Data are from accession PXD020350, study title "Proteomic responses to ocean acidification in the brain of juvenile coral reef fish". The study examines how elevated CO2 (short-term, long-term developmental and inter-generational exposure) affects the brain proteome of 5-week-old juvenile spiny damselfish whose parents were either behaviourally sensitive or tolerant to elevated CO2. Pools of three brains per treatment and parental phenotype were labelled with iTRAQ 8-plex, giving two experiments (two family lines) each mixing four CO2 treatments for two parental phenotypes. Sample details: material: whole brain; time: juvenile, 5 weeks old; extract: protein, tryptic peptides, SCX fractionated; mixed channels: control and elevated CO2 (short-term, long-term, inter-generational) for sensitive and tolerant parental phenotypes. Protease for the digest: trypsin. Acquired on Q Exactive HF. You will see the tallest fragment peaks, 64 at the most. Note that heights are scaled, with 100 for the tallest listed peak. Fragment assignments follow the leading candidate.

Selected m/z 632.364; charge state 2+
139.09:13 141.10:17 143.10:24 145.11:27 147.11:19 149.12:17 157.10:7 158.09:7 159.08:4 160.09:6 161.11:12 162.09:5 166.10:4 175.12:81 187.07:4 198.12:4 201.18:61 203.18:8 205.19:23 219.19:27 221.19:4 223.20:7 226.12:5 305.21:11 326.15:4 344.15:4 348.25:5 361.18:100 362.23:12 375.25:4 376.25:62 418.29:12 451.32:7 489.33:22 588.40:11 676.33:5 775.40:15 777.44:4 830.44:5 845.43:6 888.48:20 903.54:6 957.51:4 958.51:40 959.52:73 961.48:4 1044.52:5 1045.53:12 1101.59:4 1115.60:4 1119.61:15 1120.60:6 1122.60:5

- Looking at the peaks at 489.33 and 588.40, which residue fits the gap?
  The two peaks differ by 99.07; this matches valine (V), residue mass 99.07.

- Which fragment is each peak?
  - y1+, 175.12
- y3+, 361.18
- y6+, 676.33
- y7+, 775.40
- y8+, 888.48
- b1+, 376.25
- b2+, 489.33
- b3+, 588.40
- b6+, 903.54
- y1-NH3+, 158.09
- y3-NH3+, 344.15
- a1+, 348.25

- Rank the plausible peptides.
  1) (itraq8)-AIVVTDGER	very strong, 99%

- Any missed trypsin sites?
  Missed cleavages: none.